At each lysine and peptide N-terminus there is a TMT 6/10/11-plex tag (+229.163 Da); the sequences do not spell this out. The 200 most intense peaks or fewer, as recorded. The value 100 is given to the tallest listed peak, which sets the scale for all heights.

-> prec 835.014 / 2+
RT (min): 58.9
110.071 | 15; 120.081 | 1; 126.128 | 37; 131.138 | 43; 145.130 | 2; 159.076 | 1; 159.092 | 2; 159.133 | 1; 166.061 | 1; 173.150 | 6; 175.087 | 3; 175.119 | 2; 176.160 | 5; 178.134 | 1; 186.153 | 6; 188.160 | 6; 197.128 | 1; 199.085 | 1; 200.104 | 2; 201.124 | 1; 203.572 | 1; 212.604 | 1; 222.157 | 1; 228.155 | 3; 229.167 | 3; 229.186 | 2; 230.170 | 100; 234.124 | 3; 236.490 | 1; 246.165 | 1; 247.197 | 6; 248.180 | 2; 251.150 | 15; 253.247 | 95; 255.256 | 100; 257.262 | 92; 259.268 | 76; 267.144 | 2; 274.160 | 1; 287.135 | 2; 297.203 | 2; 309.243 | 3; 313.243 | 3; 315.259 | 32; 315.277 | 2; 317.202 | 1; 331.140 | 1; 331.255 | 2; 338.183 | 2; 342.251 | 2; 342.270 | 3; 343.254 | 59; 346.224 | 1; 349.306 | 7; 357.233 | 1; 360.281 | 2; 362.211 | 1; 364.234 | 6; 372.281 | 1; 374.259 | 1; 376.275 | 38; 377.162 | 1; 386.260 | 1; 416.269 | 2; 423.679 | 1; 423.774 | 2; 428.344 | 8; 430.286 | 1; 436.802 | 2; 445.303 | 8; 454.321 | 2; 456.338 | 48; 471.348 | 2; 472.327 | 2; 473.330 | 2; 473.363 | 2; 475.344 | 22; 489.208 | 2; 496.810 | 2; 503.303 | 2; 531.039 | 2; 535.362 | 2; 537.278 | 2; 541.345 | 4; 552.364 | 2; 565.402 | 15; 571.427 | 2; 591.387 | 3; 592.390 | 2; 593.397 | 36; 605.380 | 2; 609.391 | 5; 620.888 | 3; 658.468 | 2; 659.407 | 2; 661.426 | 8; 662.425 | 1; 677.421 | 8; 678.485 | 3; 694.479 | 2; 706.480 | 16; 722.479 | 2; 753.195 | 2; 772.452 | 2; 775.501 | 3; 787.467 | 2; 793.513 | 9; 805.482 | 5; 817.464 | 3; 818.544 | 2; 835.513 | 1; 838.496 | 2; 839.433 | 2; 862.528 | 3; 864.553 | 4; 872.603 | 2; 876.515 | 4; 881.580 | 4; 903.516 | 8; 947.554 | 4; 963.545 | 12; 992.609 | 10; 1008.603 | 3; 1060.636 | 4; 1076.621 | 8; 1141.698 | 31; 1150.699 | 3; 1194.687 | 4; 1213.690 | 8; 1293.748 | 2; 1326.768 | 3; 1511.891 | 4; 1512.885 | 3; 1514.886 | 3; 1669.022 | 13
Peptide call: LLHLSAQW[Oxidation]VK - fairly confident
Mods: oxidation on W8 | Chemical formula: C73[13C]8H131N17[15N]2O18 | Theoretical neutral mass: 1668.0129 Da | Share of listed intensity explained: 48% | Measured neutral mass: 1668.013 Da
Fragment annotation: 110.071 = immonium H; 126.128 = reporter; 131.138 = reporter; 159.092 = immonium W; 230.170 = intact tag; 287.135 = int. SAQ; 315.259 = a1; 338.183 = int. HLS; 343.254 = b1; 364.234 = int. LHL; 376.275 = y1; 423.774 = b6-H2O(2+); 428.344 = a2; 456.338 = b2; 475.344 = y2; 489.208 = int. SAQW[Oxidation]; 496.810 = b7(2+); 565.402 = a3; 593.397 = b3; 659.407 = y3-H2O; 677.421 = y3; 678.485 = a4; 706.480 = b4; 775.501 = b5-H2O; 787.467 = y4-H2O; 793.513 = b5; 805.482 = y4; 864.553 = b6; 876.515 = y5; 963.545 = y6; 992.609 = b7; 1076.621 = y7; 1194.687 = b8; 1213.690 = y8; 1293.748 = b9; 1326.768 = y9; 1669.022 = precursor

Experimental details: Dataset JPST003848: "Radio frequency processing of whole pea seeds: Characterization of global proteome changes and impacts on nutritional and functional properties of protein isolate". This sample is of Lathyrus oleraceus subsp. oleraceus origin. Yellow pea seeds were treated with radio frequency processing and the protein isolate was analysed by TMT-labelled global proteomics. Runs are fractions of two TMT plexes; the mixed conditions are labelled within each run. The sample: material: seed protein isolate. Digestion: trypsin. Spectra were acquired on Q Exactive.